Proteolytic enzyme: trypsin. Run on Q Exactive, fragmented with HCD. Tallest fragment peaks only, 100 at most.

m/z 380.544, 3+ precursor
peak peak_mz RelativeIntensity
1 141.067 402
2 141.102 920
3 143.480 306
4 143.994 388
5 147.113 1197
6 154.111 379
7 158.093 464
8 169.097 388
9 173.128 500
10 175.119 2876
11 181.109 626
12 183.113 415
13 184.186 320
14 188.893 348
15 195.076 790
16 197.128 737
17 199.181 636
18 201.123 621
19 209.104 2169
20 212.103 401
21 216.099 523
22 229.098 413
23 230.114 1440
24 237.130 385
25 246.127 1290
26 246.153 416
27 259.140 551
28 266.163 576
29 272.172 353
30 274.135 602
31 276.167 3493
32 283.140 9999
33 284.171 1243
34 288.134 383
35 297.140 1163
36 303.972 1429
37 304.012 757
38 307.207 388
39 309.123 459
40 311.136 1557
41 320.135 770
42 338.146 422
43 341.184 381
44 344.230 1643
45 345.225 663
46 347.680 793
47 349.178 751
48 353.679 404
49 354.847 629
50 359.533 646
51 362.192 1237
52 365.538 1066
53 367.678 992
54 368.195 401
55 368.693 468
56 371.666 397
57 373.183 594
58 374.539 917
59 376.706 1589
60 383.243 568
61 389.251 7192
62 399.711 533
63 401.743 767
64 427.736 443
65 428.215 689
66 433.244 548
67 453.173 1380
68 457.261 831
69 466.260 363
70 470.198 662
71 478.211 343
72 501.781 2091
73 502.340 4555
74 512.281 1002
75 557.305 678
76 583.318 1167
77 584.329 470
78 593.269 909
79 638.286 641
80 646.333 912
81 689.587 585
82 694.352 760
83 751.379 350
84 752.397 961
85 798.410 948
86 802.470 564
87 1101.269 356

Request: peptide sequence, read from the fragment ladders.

The precursor is at m/z 380.544, its charge is 3+, and its neutral mass is 1138.610 Da.

With water plus a proton (19.018) as the starting point, the y ladder from the C-terminus reads:
y1 175.119: +156.101 = R
y2 276.167: +101.048 = T
y3 389.251: +113.084 = L/I
y4 502.340: +113.089 = L/I
y6 802.470: +300.130 = a gap that could be H + Y, or N + W
From the last y ion to the whole peptide (MH+): 337.15 = a stretch of undetermined residues

b series from the N-terminal end, starting value H+ (1.007):
b2 209.104: +208.097 = a gap that could be A + H
b3 338.146: +129.042 = E
b4 453.173: +115.027 = D
b5 638.286: +185.113 = K(+57.02)
b6 751.379: +113.093 = L/I
Going from the last b ion to the whole peptide (MH+ minus water): 370.23 = a stretch of undetermined residues

Partial sequence: [208.097 Da]EDK[Carbamidomethyl]LLTR. L = Leu or Ile.

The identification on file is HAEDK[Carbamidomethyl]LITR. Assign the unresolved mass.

The gap of 208.097 is HA, calculated 208.096.
Whole peptide: calculated 1138.609 Da, measured 1138.610.

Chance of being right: 90%
Marked peaks: [(158.093, "y1-NH3"), (175.119, "y1"), (181.109, "a2"), (209.104, "b2"), (259.140, "y2-NH3"), (276.167, "y2"), (311.136, "b5-NH3^2"), (320.135, "b3-H2O"), (338.146, "b3"), (344.230, "y5^2"), (367.678, "b6-NH3^2"), (374.539, "parent-H2O^3"), (389.251, "y3"), (401.743, "y6^2"), (453.173, "b4"), (457.261, "y7-H2O^2"), (466.260, "y7^2"), (501.781, "y8^2"), (502.340, "y4"), (638.286, "b5"), (751.379, "b6"), (802.470, "y6")]